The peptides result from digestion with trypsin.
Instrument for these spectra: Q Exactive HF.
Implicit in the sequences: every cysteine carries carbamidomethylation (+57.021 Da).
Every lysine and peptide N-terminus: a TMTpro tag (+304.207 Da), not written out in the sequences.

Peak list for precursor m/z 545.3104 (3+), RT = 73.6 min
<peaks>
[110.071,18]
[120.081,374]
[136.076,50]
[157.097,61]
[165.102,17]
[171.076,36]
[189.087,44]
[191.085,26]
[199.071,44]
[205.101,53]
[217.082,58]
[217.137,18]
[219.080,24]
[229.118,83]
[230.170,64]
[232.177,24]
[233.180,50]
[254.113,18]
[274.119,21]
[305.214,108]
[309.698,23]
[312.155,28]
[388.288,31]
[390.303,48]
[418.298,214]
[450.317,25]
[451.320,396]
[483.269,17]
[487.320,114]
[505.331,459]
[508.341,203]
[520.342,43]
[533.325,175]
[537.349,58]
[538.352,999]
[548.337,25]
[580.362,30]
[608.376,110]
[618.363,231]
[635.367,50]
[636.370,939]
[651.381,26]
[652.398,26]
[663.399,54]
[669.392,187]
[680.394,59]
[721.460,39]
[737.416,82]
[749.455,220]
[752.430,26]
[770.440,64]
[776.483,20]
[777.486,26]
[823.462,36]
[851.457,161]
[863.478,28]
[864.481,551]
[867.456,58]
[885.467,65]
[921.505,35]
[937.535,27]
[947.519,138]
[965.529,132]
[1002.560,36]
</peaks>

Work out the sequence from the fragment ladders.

Precursor neutral mass is 1632.909 Da (m/z 545.3104, charge state 3+).

We read the y series from the C-terminus, starting from water plus a proton (19.018):
y1 451.320: +432.302 = K(+304.21)
y2 538.352: +87.032 = S
y3 669.392: +131.040 = M
y4 770.440: +101.048 = T
y5 885.467: +115.027 = a gap consistent with D
From the final y ion to the whole peptide (MH+): 748.45 = an unresolved gap

b series read N-terminus first; origin at a proton (1.007):
b1 418.298: +417.291 = L/I with the terminal +304.21
b2 505.331: +87.033 = S
b3 636.370: +131.039 = M
b4 749.455: +113.085 = L/I
b5 864.481: +115.026 = a gap consistent with D
b6 965.529: +101.048 = T
Going from the last b ion to the whole peptide (MH+ minus water): 650.38 = an unresolved gap

Combined: LSML<gap 115.026>TMSK. These steps give only the mass of each gap. Any L could be I.

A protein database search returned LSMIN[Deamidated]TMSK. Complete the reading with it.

Gap 115.026 -> N[Deamidated] (115.027)
Peptide mass: 1632.908 Da (calculated).

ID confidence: 99%
Annotated peaks: 451.320 [y_1], 538.352 [y_2], 669.392 [y_3], 770.440 [y_4], 885.467 [y_5], 418.298 [b_1], 505.331 [b_2], 636.370 [b_3], 749.455 [b_4], 864.481 [b_5], 965.529 [b_6], 520.342 [y_2-18], 651.381 [y_3-18], 752.430 [y_4-18], 867.456 [y_5-18], 487.320 [b_2-18], 618.363 [b_3-18], 947.519 [b_6-18], 390.303 [a_1], 608.376 [a_3], 721.460 [a_4], 937.535 [a_6], 189.087 [N[Deamidated]T-28 internal], 191.085 [SM-28 internal], 199.071 [N[Deamidated]T-18 internal], 217.082 [N[Deamidated]T internal], 219.080 [SM internal], 229.118 [IN[Deamidated] internal], 305.214 [cleaved tag]